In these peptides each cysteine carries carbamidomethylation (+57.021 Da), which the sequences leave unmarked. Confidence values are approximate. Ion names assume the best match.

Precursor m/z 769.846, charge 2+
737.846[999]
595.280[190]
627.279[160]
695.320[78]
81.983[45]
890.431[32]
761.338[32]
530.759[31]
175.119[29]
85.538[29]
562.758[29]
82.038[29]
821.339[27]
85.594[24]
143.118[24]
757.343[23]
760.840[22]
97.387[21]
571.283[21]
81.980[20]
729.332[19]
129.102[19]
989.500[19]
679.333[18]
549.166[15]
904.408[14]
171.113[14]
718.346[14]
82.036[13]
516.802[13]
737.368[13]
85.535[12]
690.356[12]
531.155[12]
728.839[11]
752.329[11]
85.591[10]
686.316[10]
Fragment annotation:
m/z 175.119: y1
m/z 821.339: y7
m/z 562.758: y9^2
m/z 627.279: y10^2
m/z 171.113: b2
m/z 571.283: b5
m/z 718.346: b6
m/z 757.343: y7-CH4SO
m/z 904.408: y8-CH4SO
m/z 530.759: y9-CH4SO^2
m/z 595.280: y10-CH4SO^2
m/z 143.118: a2
m/z 690.356: a6
m/z 737.846: prec-CH4SO^2
m/z 760.840: prec-H2O^2
m/z 761.338: prec-NH3^2
Call: AVDERFPGCM[+15.9949]QGR (prob. 99%)
Molecular formula: C62H99N21O21S2
Calculated monoisotopic mass: 1537.6766 Da
Cleavages seen: 6 of 12
Source protein: Phosphoenolpyruvate carboxykinase [GTP], mitochondrial (PCK2, Q16822)
Position in protein: 143-155
Observed mass: 1537.677 Da
Residues the ladder does not order: A1-V2, P7-G12

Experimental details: Source organism: Homo sapiens. Sample details: material: liver tissue; extract: insoluble fraction (RIPA pellet re-extraction). Proteins were proteolysed with trypsin. The spectra come from Q Exactive Plus, and fragmentation was by HCD.